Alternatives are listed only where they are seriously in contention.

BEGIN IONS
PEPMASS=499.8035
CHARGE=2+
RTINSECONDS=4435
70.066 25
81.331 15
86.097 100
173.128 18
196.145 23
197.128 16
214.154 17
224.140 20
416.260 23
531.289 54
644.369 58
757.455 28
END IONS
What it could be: {"QLIIDGIAR": 0.99}
Mods: none | Monoisotopic mass: 997.5920 Da | Explained intensity: 75% | Backbone bonds with an ion: 4 of 8 | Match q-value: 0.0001 | Neutral mass: 997.592 Da | Order taken from the database: Q1-L2, G6-R9
Assignments: 86.097 imm(L/I) | 214.154 a_2 | 224.140 b_2-H2O | 416.260 y_4 | 531.289 y_5 | 644.369 y_6 | 757.455 y_7

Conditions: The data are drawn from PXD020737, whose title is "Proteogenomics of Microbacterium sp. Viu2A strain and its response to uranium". This sample is of Microbacterium sp. origin. The protease here was trypsin. Spectra were acquired on Q Exactive HF.